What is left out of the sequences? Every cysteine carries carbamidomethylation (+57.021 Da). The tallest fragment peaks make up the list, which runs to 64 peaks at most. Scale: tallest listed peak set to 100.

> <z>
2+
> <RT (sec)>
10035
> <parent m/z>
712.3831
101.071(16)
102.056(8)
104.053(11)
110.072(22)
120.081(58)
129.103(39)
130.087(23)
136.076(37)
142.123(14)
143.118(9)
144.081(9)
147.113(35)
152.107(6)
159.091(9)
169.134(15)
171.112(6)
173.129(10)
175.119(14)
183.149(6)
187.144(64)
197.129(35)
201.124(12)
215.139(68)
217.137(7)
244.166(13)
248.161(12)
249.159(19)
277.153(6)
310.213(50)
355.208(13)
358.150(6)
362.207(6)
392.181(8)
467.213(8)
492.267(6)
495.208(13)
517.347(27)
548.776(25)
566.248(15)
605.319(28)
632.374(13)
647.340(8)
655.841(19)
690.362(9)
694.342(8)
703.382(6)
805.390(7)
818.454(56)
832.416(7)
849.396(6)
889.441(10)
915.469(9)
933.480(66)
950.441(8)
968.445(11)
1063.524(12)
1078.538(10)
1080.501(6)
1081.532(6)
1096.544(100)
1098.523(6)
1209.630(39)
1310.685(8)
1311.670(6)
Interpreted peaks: y8 (1096.544), b2 (215.139), y7 (933.480), a2 (187.144), y6 (818.454), b3-H2O (310.213), y1-H2O (129.103), y9 (1209.630), Y immonium (136.076), y1 (147.113), b2-H2O (197.129), y9++ (605.319), y4 (517.347), y8++ (548.776), y1-NH3 (130.087), y10++ (655.841), internal IY-CO (249.159), y5 (632.374), b8 (1063.524), y2 (248.161), y8-H2O (1078.538), W immonium (159.091), y7-H2O (915.469), internal IYD (392.181), y10 (1310.685), precursor-H2O++ (703.382), internal IY (277.153)
Candidate: LTIYDWDRLTK
Estimated probability: 99%
Runners-up: none
Formula: C66H102N16O19
Calculated monoisotopic mass: 1422.7507 Da
Error: +0.7 ppm
Explained intensity: 67%
Protein match: Myoferlin (MYOF, Q9NZM1)
Position in protein: 440-450
Protein's organism: Homo sapiens
Order not shown by the fragments: none

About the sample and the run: Species of origin: Homo sapiens. Peptides were generated by digestion with trypsin. Ions fragmented via HCD.